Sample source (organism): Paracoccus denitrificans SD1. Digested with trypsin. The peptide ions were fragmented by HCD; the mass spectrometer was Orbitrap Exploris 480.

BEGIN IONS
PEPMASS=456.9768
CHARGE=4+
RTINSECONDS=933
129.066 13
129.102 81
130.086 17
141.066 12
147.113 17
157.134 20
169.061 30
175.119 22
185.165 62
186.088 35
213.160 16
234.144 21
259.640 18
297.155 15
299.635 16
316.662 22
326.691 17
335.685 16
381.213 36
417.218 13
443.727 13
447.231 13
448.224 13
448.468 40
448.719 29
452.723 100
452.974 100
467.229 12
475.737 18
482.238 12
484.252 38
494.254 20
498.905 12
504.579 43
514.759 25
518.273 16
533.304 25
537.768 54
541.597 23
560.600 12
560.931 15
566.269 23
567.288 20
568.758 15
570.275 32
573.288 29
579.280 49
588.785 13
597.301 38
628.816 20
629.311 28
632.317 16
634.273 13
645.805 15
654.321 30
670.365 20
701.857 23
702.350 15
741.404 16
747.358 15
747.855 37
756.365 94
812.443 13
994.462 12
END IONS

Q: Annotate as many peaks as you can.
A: y1 +K at 147.113 | y2 +S at 234.144 | y3 +F at 381.213 | y4 +H at 518.273 | y4 2+ at 259.640 | y5 +N at 632.317 | y5 2+ at 316.662 | y13 2+ at 756.365 | y13 3+ at 504.579 | y15 3+ +GQ at 566.269 | b9 2+ at 484.252 | b11 2+ +PE at 597.301 | b12 2+ +N at 654.321 | b13 3+ +H at 482.238 | y1-H2O at 129.102 | y1-NH3 at 130.086 | y13-H2O 2+ at 747.358 | y13-NH3 2+ at 747.855 | b3-NH3 at 297.155 | b8-NH3 2+ at 447.231 | b9-NH3 2+ at 475.737 | b11-NH3 2+ at 588.785 | b12-NH3 2+ at 645.805 | precursor-NH3 4+ at 452.723 | precursor-NH3 4+ isotope at 452.974

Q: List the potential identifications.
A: KGQPIRDDGPENHFSK
How sure: 90%
Probable co-eluting peptide: IVESEAAHGTVTR (3+), giving y1 at 175.119 | b2 at 213.160 | y5 at 533.304 | b6 at 629.311 | y6 at 670.365 | y7 at 741.404 | y8 at 812.443